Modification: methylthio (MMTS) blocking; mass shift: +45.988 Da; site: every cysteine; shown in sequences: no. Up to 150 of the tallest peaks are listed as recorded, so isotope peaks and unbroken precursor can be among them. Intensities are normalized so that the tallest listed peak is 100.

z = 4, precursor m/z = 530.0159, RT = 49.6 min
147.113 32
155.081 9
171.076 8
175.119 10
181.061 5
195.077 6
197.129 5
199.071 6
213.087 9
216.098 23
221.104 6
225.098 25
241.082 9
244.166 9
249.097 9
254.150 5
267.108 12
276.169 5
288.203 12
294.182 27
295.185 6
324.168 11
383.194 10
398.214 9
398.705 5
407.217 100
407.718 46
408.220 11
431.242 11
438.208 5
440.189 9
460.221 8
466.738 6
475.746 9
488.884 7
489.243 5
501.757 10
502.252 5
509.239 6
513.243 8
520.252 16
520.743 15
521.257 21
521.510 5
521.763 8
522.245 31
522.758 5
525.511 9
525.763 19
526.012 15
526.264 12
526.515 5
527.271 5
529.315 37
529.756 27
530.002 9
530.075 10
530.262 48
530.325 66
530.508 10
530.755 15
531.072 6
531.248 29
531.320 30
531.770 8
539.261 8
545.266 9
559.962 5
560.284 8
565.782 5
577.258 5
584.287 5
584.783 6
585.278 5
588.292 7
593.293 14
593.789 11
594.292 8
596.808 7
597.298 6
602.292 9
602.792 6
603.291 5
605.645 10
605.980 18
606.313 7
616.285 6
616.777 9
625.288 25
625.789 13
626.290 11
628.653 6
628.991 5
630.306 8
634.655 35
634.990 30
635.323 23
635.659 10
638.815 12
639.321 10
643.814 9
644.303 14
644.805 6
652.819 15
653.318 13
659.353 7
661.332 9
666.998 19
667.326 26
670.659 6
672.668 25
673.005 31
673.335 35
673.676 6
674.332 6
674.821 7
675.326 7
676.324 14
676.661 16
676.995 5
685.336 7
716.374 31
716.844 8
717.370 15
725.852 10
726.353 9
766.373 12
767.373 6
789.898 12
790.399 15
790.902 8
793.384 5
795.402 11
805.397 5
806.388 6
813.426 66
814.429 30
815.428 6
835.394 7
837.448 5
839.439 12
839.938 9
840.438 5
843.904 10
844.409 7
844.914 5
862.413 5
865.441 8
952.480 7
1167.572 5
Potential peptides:
  TNSHVKEELEHPGVEHFK (prob. 0.99)
Modifications: none
Elemental formula: C93H141N27O30
Share of listed intensity explained: 54%
Bonds covered: 16 of 17
Source protein: PHD finger protein 3 (PHF3, Q92576)
Residues: 639-656
Order not shown by the fragments: L9-E10
Annotated peaks: 407.217 -> y7²⁺; 813.426 -> y7; 407.718 -> y7²⁺ iso1; 634.655 -> y16³⁺; 673.335 -> y17³⁺ iso2; 147.113 -> y1; 716.374 -> y6; 673.005 -> y17³⁺ iso1; 814.429 -> y7 iso1; 634.990 -> y16³⁺ iso1; 294.182 -> y2; 225.098 -> int(SH); 672.668 -> y17³⁺; 635.323 -> y16³⁺ iso2; 216.098 -> b2; 525.763 -> prec-NH3⁴⁺; 605.980 -> y15³⁺ iso1; 520.252 -> int(PGVEH); 652.819 -> b11²⁺; 526.012 -> prec-NH3⁴⁺ iso1; 790.399 -> y13²⁺ iso1; 644.303 -> b11-NH3²⁺; 653.318 -> b11²⁺ iso1; 839.439 -> y14²⁺; 267.108 -> int(EH); 789.898 -> y13²⁺; 526.264 -> prec-NH3⁴⁺ iso2; 324.168 -> int(SHV); 431.242 -> y3; 408.220 -> y7²⁺ iso2; 383.194 -> int(PGVE); 635.659 -> y16³⁺ iso3; 725.852 -> y12²⁺; 605.645 -> y15³⁺; 843.904 -> b15²⁺; 398.214 -> y10³⁺; 839.938 -> y14²⁺ iso1; 440.189 -> b4; 643.814 -> b11-H2O²⁺; 661.332 -> y11²⁺; 726.353 -> y12²⁺ iso1; 525.511 -> prec-H2O⁴⁺; 475.746 -> y8²⁺; 249.097 -> int(EH-H2O); 155.081 -> int(PG); 790.902 -> y13²⁺ iso2; 560.284 -> y4; 539.261 -> b5; 513.243 -> int(VEHF); 716.844 -> y12-H2O²⁺; 596.808 -> y10²⁺; 844.409 -> b15²⁺ iso1; 835.394 -> b15-NH3²⁺; 588.292 -> y10-NH3²⁺; 606.313 -> y15³⁺ iso2; 659.353 -> y5; 466.738 -> y8-H2O²⁺; 509.239 -> int(ELEH); 295.185 -> y2 iso1; 815.428 -> y7 iso2; 644.805 -> b11-NH3²⁺ iso1; 199.071 -> b2-NH3; 840.438 -> y14²⁺ iso2; 276.169 -> y2-H2O; 398.705 -> b7²⁺; 844.914 -> b15²⁺ iso2; 254.150 -> int(PGV); 438.208 -> int(NSHV); 584.287 -> b10²⁺; 526.515 -> prec-NH3⁴⁺ iso3; 559.962 -> y14³⁺; 1167.572 -> b10

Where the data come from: The specimen is from Homo sapiens. Conditions of this sample: strain: HEK293T; material: cells (anti-FLAG immunoprecipitate); time: 48 h after transfection. Proteins were proteolysed with trypsin. Acquisition: HCD on Q Exactive.